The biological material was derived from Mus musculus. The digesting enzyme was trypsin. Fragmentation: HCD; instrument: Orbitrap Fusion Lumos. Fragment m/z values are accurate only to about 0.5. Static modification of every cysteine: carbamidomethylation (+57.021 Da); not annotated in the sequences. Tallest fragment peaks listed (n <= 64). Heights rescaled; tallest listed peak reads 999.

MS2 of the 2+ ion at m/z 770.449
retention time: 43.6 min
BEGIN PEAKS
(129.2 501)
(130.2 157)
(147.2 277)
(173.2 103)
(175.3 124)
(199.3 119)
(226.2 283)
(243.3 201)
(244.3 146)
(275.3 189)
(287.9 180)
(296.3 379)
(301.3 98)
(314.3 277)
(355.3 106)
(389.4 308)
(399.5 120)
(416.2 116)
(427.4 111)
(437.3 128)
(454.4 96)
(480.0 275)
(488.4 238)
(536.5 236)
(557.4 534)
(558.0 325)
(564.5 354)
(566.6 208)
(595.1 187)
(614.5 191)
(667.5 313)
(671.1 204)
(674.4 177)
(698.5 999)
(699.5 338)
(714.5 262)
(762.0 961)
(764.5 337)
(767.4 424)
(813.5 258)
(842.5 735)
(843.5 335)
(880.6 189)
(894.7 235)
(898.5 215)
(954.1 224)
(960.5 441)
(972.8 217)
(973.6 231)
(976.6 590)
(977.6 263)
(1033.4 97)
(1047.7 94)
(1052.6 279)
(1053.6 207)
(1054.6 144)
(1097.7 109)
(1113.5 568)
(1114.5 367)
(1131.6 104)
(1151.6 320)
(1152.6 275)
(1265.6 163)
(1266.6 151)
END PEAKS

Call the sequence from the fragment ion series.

The precursor has m/z 770.449 and charge 2+, which gives a neutral mass of 1538.883 Da.

For the y series, read from the C-terminus and start from water plus a proton (19.018):
y1 147.2: +128.2 = K/Q
y2 275.3: +128.1 = K/Q
y3 389.4: +114.1 = N
y4 488.4: +99.0 = V
y6 698.5: +210.1 = maybe L/I + P; order not shown
y7 813.5: +115.0 = D
y8 976.6: +163.1 = Y
y9 1113.5: +136.9 = H
Remainder from the last y ion to MH+: 426.4 = unidentified residues

b fragments, read from the N-terminus, starting with one proton (1.007):
b(n) 314.3: +313.3 = unidentified residues
b(n) 427.4: +113.1 = L/I
b(n) 564.5: +137.1 = H
b(n) 842.5: +278.0 = maybe D + Y, or F + M, or M + M(+15.99); order not shown
b(n) 1052.6: +210.1 = maybe L/I + P; order not shown
b(n) 1151.6: +99.0 = V
b(n) 1265.6: +114.0 = N
The last b ion falls 256.3 short of MH+ minus water, which corresponds to perhaps K/Q + K/Q

Putting the steps together: [313.3]LHYD[210.1]VN(K/Q)(K/Q). This is not a full sequence. Each L may be isoleucine.

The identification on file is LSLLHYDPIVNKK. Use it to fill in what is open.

- LSL: calculated 313.200, observed 313.3
- PI: calculated 210.137, observed 210.1
The peptide's calculated mass is 1538.882 Da.

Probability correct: 0.99
Fragment matches:
y1-18	129.2
y1	147.2
a2	173.2
y2	275.3
b3-18	296.3
b3	314.3
y3	389.4
b4	427.4
y8-18^2	480.0
y4	488.4
a5	536.5
y9^2	557.4
b5	564.5
y6	698.5
y6+i	699.5
y7	813.5
b7	842.5
b7+i	843.5
y8	976.6
y8+i	977.6
b9	1052.6
b9+i	1053.6
y9	1113.5
y9+i	1114.5
b10	1151.6
b10+i	1152.6
b11	1265.6
b11+i	1266.6